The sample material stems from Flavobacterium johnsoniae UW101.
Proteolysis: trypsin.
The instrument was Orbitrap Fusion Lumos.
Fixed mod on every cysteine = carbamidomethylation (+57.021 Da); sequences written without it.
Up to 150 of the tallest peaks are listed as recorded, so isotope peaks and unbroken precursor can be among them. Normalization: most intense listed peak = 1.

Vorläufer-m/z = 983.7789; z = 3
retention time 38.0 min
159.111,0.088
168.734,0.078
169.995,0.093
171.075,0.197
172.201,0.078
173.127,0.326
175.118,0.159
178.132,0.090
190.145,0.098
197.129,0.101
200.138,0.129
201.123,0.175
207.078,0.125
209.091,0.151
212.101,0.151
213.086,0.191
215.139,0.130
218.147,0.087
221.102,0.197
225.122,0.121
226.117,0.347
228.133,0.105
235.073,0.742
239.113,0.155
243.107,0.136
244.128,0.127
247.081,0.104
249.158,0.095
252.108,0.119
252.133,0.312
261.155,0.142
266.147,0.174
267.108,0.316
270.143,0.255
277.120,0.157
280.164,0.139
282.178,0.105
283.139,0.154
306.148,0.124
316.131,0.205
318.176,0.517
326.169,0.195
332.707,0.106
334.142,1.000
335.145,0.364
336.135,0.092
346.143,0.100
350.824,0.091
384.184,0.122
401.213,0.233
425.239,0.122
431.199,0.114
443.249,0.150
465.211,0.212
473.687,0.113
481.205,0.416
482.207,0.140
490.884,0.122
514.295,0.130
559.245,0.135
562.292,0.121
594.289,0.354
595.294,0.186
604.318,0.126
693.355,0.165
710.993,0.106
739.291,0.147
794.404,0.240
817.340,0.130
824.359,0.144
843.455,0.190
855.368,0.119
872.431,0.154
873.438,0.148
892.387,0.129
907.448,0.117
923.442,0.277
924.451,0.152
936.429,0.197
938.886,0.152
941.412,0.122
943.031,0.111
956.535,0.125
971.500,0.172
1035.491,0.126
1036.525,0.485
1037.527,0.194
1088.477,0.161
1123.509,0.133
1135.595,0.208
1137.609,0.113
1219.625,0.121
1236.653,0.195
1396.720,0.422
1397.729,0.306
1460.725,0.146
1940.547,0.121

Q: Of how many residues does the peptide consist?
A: 25 residues.

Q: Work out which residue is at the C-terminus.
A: That is lysine (K).

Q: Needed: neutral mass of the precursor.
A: 2948.315 Da, found by subtracting 1.00728 from the m/z and multiplying the difference by 3.

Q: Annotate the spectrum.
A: y2 (261.155) | y3 (318.176) | y4 (481.205) | y5 (594.289) | y6 (693.355) | y7 (794.404) | y8 (923.442) | y9 (1036.525) | y10 (1135.595) | y11 (1236.653) | b2 (235.073) | b3 (334.142) | y2-NH3 (244.128) | y11-NH3 (1219.625) | b2-CH4SO (171.075) | b3-CH4SO (270.143) | b3-H2O (316.131) | a2 (207.078) | a3 (306.148) | internal-TVLE (443.249) | b3 iso1 (335.145) | y4 iso1 (482.207) | y5 iso1 (595.294) | y8 iso1 (924.451) | y9 iso1 (1037.527)

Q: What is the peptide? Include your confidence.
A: M(+15.99)SVLNQNHNMFDEHTVLETVLM(+31.99)GNK, high, 90%